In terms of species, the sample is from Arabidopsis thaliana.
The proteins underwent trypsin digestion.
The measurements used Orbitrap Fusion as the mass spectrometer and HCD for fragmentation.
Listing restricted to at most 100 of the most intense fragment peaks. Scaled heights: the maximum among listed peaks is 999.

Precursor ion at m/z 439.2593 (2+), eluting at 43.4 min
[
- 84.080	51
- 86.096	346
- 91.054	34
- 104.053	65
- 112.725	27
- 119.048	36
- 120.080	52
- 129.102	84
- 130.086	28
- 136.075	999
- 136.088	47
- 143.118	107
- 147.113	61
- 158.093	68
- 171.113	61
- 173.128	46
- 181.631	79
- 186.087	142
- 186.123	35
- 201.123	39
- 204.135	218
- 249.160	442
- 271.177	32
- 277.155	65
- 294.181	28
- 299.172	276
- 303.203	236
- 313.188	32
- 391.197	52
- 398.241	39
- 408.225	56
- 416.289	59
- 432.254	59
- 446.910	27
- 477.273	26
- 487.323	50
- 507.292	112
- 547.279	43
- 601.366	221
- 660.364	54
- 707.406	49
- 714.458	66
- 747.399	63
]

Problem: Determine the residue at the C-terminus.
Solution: That is lysine (K).

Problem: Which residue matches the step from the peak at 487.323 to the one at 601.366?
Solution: A residue mass of 114.043, that of asparagine (N), matches the observed gap of 114.043.

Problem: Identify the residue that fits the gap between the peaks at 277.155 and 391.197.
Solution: Observed 114.042, residue mass 114.043, matched to asparagine (N).

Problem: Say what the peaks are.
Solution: imm(K-NH3) at 84.080, imm(L/I) at 86.096, y1-H2O at 129.102, y1-NH3 at 130.086, imm(Y) at 136.075, y1 at 147.113, int. NA-CO at 158.093, int. NA at 186.087, y2-H2O at 186.123, y2 at 204.135, a2 at 249.160, b2 at 277.155, int. LNA at 299.172, y3 at 303.203, b3 at 391.197, int. NAIV at 398.241, y4 at 416.289, y5 at 487.323, y6 at 601.366, y7 at 714.458

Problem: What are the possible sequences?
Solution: YLNAIVGK [confident, 99%]

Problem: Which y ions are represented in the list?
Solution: y1, y2, y3, y4, y5, y6 and y7.

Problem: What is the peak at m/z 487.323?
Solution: The ion at m/z 487.323 is y5, corresponding to the last 5 residues (AIVGK), charge 1+.